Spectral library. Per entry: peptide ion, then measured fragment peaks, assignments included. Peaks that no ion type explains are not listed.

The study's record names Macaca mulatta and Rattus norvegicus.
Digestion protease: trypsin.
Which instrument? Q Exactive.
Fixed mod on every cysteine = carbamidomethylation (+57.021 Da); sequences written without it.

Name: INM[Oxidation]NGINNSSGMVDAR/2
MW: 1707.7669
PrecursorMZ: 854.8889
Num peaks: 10
175.118 134 y1
228.134 178 b2
246.154 855 y2
361.181 185 y3
648.309 181 y6
735.343 181 y7
822.371 489 y8
936.411 447 y9
1050.459 999 y10
1220.556 430 y12
P(correct): 99%

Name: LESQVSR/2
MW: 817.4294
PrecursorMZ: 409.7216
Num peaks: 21
60.045 137 imm S
72.081 75 imm V
84.045 69 imm E-H2O
86.097 999 imm L/I
101.071 55 imm Q
102.055 128 imm E
112.087 41 imm R-NH3
158.092 66 y1-NH3
175.119 181 y1
215.138 441 a2
216.097 39 internal-SQ
216.139 39 a2 isotope
243.133 137 b2
262.151 65 y2
315.165 18 internal-SQV
361.219 76 y3
400.718 13 prec-H2O(2+)
489.277 38 y4
576.308 528 y5
687.335 29 y6-H2O
705.349 123 y6
P(correct): 99%

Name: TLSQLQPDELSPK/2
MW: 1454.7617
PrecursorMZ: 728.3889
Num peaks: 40
101.071 114 imm Q
102.055 33 imm E
129.102 109 y1-H2O
130.086 18 y1-NH3
147.112 51 y1
187.143 708 a2
197.128 56 b2-H2O
198.086 32 internal-SQ-H2O
201.123 44 internal-LS
213.086 30 internal-PD
215.138 361 b2
216.097 359 internal-SQ
226.118 30 internal-QP
226.154 53 y2-H2O
242.149 65 internal-QL
244.165 201 y2
284.160 52 b3-H2O
302.170 43 b3
311.170 43 internal-LSQ-H2O
329.181 125 internal-LSQ
331.196 179 y3
342.129 63 internal-PDE
412.217 123 b4-H2O
430.228 68 b4
444.280 48 y4
455.213 33 internal-PDEL
515.319 29 a5
525.306 54 b5-H2O
542.241 140 internal-PDELS
543.311 62 b5
573.320 74 y5
767.395 57 y7-H2O
785.400 999 y7
895.448 80 y8-H2O
896.434 305 y8-NH3
913.458 174 y8
1026.542 274 y9
1137.568 53 y10-NH3
1224.600 29 y11-NH3
1241.633 195 y11
P(correct): 99%

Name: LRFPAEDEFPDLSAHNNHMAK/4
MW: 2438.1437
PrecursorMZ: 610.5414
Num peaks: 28
185.091 185 internal-PD-CO
213.086 337 internal-PD
217.081 66 internal-ED-CO
218.149 234 y2
227.064 54 internal-ED-H2O
245.076 190 internal-ED
253.166 270 b2-NH3
270.191 105 b2
326.170 72 internal-PDL
349.190 75 y3
417.260 248 b3
479.728 166 b8(2+)
505.236 58 y9(2+)
557.352 177 a5
561.776 232 y10(2+)
585.350 508 b5
619.289 111 y11(2+)
667.813 590 y12(2+)
714.386 272 b6
829.414 756 b7
851.394 100 y7
922.429 89 y8
930.461 236 a8
940.446 60 b8-H2O
958.461 999 b8
1009.462 189 y9
1105.528 106 b9
1237.564 64 y11
P(correct): 99%